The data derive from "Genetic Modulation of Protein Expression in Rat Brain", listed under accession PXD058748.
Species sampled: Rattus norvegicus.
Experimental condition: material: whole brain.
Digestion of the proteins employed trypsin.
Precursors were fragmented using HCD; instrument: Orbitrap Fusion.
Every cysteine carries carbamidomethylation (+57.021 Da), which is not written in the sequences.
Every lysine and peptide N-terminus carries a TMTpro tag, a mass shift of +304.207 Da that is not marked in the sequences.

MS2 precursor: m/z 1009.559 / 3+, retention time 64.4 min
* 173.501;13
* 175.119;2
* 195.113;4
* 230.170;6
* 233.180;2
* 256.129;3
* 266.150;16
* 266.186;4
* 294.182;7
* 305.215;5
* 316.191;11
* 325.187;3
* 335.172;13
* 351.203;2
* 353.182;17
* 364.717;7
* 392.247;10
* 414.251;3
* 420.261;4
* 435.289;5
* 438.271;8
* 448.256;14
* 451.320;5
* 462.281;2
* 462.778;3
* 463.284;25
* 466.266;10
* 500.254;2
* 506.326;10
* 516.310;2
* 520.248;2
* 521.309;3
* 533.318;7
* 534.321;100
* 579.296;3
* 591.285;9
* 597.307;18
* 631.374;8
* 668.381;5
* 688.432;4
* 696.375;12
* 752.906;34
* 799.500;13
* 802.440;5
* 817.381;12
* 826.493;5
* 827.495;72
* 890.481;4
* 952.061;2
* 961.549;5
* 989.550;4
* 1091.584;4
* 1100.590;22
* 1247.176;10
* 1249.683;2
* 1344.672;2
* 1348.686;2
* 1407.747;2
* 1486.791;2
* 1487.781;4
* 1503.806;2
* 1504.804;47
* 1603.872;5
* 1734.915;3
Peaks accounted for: 175.119 [y1 +R] | 520.248 [y5] | 591.285 [y6 +A] | 817.381 [y8 +PE] | 1249.683 [y9 +K] | 1407.747 [y11 +GT] | 1504.804 [y12 +P] | 752.906 [y12++] | 1603.872 [y13 +V] | 802.440 [y13++] | 1734.915 [y14 +M] | 1100.590 [y19++] | 1247.176 [y22++ +PPV] | 392.247 [b1 +S] | 463.284 [b2 +A] | 534.321 [b3 +A] | 631.374 [b4 +P] | 827.495 [b6 +PV] | 1486.791 [y12-H2O] | 1487.781 [y12-NH3] | 1091.584 [y19-H2O++] | 516.310 [b3-H2O] | 435.289 [a2] | 506.326 [a3] | 799.500 [a6] | 195.113 [PP internal] | 256.129 [PAS internal] | 266.150 [APP internal] | 294.182 [PPV internal] | 353.182 [PPAS internal] | 466.266 [PPASL internal] | 500.254 [PASLM internal] | 597.307 [PPASLM internal] | 688.432 [PGTK internal] | 305.215 [tag ion]
Rank 1: SAAPPVPPASLMVPGTKPEAGSNSR (confidence 0.99)
Chemical formula: C120[13C]14H222N32[15N]4O40S
Theoretical neutral mass: 3025.6516 Da
Bond coverage: 14 of 24
Measured neutral mass: 3025.655 Da